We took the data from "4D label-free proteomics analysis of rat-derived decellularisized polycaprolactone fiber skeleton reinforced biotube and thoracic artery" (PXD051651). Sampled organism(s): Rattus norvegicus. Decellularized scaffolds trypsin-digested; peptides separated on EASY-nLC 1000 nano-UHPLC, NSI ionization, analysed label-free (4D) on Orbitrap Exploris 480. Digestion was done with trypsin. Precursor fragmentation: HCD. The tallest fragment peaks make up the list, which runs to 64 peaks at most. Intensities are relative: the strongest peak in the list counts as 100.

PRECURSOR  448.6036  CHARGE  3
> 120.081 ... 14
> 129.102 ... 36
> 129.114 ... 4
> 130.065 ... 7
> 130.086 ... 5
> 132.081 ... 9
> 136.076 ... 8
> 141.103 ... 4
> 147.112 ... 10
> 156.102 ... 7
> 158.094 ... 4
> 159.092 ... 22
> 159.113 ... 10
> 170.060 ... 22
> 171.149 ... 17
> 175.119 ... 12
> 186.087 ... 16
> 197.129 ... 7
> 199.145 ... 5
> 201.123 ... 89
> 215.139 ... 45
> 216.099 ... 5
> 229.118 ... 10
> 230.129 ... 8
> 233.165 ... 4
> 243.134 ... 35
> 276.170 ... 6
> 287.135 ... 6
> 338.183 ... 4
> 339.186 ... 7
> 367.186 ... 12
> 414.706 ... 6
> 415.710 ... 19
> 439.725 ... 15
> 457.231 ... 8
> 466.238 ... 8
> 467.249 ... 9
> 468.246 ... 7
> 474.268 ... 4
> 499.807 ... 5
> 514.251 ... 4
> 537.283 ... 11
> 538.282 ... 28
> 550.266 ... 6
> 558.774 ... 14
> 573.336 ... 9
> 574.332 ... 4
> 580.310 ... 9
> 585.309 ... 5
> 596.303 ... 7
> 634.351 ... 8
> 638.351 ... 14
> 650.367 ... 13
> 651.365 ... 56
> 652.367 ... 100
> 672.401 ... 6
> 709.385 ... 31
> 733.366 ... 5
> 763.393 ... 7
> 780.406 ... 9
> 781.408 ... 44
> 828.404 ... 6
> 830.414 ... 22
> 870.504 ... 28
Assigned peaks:
m/z 147.112: y1 +K
m/z 474.268: y4 +QQA
m/z 573.336: y5 +V
m/z 870.504: y8 +PTV
m/z 199.145: b2 +VV
m/z 499.807: b9(2+)
m/z 129.102: y1-H2O
m/z 130.086: y1-NH3
m/z 201.123: y2-NH3
m/z 171.149: a2
m/z 120.081: imm F
Proposed sequence: VVFKPTVVQQAK
Confidence in the match: good, 90%
Alternative assignments: -
Mods: none | Monoisotopic mass: 1342.7973 Da | Precursor mass error: -6.2 ppm | Explained intensity: 23% | Species: Rattus norvegicus | Observed mass: 1342.789 Da